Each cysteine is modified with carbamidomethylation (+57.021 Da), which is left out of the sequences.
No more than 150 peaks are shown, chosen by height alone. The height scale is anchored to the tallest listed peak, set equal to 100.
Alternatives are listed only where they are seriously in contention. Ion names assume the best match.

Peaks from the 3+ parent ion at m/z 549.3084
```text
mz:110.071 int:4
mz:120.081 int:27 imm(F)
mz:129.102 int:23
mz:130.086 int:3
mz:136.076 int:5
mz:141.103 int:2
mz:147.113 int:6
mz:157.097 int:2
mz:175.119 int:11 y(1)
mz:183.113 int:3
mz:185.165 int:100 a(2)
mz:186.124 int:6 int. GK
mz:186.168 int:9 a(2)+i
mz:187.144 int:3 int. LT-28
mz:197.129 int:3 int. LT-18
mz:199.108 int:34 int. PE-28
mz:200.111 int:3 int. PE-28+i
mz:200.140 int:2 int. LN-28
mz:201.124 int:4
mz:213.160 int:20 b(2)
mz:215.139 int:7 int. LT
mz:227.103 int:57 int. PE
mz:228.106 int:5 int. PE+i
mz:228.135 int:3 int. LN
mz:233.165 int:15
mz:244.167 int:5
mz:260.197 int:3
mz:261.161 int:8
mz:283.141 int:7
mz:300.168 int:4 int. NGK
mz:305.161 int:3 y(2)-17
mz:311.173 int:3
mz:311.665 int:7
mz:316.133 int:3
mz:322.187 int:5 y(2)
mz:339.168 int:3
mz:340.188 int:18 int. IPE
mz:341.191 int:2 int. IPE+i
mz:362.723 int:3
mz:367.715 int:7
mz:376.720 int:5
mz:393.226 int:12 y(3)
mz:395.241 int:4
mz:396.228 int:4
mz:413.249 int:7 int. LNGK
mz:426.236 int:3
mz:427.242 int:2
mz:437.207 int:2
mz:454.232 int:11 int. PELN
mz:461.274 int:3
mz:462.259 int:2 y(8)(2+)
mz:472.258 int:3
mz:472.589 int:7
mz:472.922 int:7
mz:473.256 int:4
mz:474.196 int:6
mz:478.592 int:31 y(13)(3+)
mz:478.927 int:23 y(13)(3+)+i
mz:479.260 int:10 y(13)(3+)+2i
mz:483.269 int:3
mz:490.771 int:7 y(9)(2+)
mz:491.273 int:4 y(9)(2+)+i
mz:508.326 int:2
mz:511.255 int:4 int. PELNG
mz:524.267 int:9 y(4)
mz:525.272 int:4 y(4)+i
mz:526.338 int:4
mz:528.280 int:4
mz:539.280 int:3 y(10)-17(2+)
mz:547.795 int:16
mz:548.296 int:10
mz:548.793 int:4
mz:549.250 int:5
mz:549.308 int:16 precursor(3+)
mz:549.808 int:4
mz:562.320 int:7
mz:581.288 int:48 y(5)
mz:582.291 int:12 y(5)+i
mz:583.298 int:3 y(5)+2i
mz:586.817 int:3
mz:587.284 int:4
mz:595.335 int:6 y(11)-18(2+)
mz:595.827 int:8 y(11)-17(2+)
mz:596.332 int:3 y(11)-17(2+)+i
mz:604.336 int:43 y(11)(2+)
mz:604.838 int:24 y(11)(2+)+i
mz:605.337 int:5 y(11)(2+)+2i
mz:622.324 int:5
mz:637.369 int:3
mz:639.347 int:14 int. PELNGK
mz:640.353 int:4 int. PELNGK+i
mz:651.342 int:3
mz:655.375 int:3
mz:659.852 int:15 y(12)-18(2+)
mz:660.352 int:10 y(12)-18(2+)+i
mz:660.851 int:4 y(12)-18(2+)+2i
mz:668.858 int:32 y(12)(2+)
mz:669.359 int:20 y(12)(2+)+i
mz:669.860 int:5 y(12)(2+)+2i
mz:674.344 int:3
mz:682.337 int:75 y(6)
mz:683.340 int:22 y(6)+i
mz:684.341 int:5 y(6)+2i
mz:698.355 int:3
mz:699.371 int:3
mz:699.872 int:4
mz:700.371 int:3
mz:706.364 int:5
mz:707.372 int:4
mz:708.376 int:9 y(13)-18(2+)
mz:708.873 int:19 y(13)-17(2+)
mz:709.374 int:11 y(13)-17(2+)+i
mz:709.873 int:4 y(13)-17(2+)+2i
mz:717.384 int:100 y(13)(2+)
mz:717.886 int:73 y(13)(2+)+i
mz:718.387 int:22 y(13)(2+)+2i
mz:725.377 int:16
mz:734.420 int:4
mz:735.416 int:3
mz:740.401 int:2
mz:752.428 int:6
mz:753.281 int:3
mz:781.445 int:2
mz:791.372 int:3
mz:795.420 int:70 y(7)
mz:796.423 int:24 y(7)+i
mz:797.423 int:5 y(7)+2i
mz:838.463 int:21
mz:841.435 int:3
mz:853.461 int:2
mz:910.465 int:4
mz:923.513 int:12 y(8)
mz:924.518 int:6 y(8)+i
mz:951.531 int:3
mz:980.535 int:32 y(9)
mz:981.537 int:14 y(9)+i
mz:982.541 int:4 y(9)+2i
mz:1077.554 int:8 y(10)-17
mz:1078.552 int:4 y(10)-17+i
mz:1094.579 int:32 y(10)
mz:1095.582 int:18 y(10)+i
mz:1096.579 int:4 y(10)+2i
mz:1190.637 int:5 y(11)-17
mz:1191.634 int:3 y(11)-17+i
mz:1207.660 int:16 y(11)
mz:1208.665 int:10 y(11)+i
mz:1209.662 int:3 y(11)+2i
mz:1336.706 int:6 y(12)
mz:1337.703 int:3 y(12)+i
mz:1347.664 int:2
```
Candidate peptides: {"VIPELNGKLTGMAFR": "very high"}
Modified residues: none; Monoisotopic mass: 1644.9021 Da; Precursor error: +0.7 ppm; Share of listed intensity explained: 79%; Cleavages seen: 13 of 14; Protein: Glyceraldehyde-3-phosphate dehydrogenase (GAPDH, P04406); Organism: Homo sapiens

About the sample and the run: Taxon: Homo sapiens. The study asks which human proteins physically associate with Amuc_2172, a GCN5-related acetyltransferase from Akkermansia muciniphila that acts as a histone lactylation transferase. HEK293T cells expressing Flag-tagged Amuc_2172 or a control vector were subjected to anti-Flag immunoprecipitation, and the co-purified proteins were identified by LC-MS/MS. Sample conditions: strain: HEK293T; material: cells; genotype: overexpression of Flag-tagged Amuc_2172; treatment: bait: Flag-Amuc_2172; extract: anti-Flag immunoprecipitation. The digest was prepared with trypsin. Instrument: Orbitrap Fusion Lumos, HCD.